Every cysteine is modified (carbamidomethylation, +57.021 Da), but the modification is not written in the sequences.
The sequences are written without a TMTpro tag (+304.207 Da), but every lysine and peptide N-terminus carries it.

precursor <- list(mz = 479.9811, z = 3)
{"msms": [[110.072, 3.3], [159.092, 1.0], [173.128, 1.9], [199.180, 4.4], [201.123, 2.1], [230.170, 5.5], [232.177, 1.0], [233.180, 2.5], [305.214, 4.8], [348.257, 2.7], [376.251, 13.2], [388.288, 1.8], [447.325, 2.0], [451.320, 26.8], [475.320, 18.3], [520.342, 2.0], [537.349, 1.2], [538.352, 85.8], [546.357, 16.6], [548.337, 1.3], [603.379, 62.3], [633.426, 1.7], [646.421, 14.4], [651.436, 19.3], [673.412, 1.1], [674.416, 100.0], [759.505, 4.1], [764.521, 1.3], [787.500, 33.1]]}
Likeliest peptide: AVAGALISK (very high)
Modifications: only the fixed ones | Chemical formula: C53[13C]14H118N12[15N]4O17 | Calculated monoisotopic mass: 1436.9212 Da | Matched intensity: 95% | Bond coverage: 8 of 8 | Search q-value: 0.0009 | Source protein: Succinate-semialdehyde dehydrogenase (ALDH5A1, A0A9F2KTV7)
Marked peaks: internal IS-CO = 173.13, internal IS = 201.12, tag ion = 305.21, a1 = 348.26, b1 = 376.25, a2 = 447.33, y1 = 451.32, b2 = 475.32, y2-H2O = 520.34, y2 = 538.35, b3 = 546.36, b4 = 603.38, y3-H2O = 633.43, a5 = 646.42, y3 = 651.44, b5 = 674.42, a6 = 759.51, y4 = 764.52, b6 = 787.50

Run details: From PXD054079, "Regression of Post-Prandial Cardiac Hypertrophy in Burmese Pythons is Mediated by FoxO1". Sample species: Python bivittatus. Experimental condition: material: heart ventricle tissue; mixed: pooled feeding timepoints (TMT multiplex). For digestion, trypsin was used. Acquired on Q Exactive HF-X. Where isotope peaks gave a fragment's charge, it was converted to its singly charged m/z.